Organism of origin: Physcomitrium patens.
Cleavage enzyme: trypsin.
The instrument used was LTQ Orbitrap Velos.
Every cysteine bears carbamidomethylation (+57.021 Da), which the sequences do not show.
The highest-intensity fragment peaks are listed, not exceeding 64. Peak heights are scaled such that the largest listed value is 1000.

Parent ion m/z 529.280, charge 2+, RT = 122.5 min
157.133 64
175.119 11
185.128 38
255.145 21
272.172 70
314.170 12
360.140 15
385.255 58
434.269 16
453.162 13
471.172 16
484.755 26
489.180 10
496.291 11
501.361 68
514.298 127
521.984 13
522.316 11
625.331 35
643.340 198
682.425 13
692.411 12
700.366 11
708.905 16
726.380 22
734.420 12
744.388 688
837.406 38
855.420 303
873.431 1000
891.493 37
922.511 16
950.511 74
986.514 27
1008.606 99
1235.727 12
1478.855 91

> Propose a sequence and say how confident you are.
ALETEEIPR (99%)

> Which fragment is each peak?
157.133 (a2), 175.119 (y1), 185.128 (b2), 255.145 (y2-NH3), 272.172 (y2), 314.170 (b3), 360.140 (int(ETE)), 385.255 (y3), 484.755 (y8-H2O^2), 489.180 (int(ETEE)), 496.291 (y4-H2O), 514.298 (y4), 625.331 (y5-H2O), 643.340 (y5), 726.380 (y6-H2O), 744.388 (y6), 855.420 (y7-H2O), 873.431 (y7), 986.514 (y8)